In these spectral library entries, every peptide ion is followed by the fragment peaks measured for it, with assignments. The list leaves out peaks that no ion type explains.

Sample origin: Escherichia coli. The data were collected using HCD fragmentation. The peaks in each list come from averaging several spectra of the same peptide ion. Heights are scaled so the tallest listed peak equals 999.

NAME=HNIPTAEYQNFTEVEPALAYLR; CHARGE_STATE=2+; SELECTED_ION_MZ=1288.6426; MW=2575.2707
M/Z Height Ion
234.098 59 b2-H2O
235.083 86 b2-NH3
252.109 999 b2
347.182 862 b3-H2O
365.192 884 b3
399.190 88 int PTAE
451.266 77 y3
522.303 92 y4
634.331 61 b6
690.309 48 int PTAEYQ
763.372 122 b7
803.478 522 y7
926.438 96 b8
932.520 205 y8
1031.588 137 y9
1054.495 73 b9
1106.546 98 y19²⁺
1160.630 111 y10
1168.533 50 b10
1261.676 200 y11
1279.635 82 p-H2O²⁺
1280.130 199 p-NH3²⁺
1408.746 128 y12
1522.788 173 y13
1633.822 53 y14-NH3
1644.765 57 b14
1650.845 125 y14
1773.810 102 b15
1813.912 166 y15
1942.962 105 y16
2013.981 62 y17
2115.038 41 y18
2195.067 45 y19-NH3
2212.093 455 y19
2325.181 57 y20
Estimated probability: 99%

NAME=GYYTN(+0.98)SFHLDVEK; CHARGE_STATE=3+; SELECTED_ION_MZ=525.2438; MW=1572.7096
M/Z Height Ion
110.072 62 immonium H
120.081 85 immonium F
129.102 195 y1-H2O
130.086 91 y1-NH3
136.076 999 immonium Y
147.113 146 y1
193.097 599 a2
221.092 72 b2
237.123 109 int YT-CO
258.145 43 y2-H2O
265.118 58 int YT
276.156 35 y2
370.701 26 y6²⁺
375.224 45 y3
487.750 61 y8²⁺
490.251 38 y4
545.264 114 y9²⁺
586.782 30 y10-H2O²⁺
595.788 141 y10²⁺
603.335 58 y5
677.320 40 y11²⁺
740.394 63 y6
887.460 42 y7
974.494 40 y8
1089.520 103 y9
1190.566 31 y10
Estimated probability: 99%

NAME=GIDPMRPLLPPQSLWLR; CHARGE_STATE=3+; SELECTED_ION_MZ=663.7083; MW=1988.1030
M/Z Height Ion
143.119 506 a2
171.114 216 b2
175.120 197 y1
201.125 116 int SL
226.120 120 int PQ
286.142 77 b3
323.174 63 int PPQ
450.262 282 y7²⁺
474.286 67 y3
498.789 999 y8²⁺
595.343 72 int PMRPL
674.405 212 y5
802.464 149 y6
852.499 700 y14²⁺
880.479 156 b8
899.516 666 y7
910.013 188 y15²⁺
965.567 288 a9
993.562 599 b9
996.571 372 y8
Estimated probability: 99%